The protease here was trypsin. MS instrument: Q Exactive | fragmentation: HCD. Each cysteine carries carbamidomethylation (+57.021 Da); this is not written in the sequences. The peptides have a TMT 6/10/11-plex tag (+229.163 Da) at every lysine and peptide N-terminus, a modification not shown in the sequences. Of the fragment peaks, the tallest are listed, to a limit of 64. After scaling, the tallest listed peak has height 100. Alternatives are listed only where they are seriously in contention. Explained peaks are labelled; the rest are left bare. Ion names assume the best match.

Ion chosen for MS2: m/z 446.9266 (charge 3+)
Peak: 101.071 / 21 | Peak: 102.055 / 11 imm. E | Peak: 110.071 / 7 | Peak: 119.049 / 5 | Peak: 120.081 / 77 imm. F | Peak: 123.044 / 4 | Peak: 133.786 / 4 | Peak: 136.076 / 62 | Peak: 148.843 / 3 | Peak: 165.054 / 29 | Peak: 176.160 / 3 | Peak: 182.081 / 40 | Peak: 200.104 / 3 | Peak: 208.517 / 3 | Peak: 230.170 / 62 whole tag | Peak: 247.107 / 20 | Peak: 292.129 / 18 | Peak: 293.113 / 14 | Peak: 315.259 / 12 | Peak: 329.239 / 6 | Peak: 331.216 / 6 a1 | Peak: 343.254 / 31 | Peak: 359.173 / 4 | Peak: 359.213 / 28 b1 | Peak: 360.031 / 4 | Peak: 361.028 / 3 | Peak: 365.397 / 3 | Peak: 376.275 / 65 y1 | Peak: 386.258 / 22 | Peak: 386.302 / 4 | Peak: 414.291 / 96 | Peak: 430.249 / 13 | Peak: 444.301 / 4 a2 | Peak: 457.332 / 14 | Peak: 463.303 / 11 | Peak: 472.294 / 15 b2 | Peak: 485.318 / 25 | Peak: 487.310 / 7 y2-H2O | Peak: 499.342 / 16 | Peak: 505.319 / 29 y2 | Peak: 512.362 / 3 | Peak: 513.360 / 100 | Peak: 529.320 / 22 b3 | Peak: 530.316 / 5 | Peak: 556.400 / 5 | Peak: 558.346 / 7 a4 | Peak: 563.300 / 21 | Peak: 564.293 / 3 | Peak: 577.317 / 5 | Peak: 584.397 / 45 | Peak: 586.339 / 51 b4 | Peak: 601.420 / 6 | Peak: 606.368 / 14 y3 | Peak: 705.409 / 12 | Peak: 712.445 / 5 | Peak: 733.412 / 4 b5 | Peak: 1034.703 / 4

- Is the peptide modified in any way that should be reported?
  Negative.

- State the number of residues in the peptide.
  8 residues.

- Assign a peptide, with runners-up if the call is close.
  ELGGFTEK, high

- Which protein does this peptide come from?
  Translocator protein (TSPO, P30536), residues 70 to 77.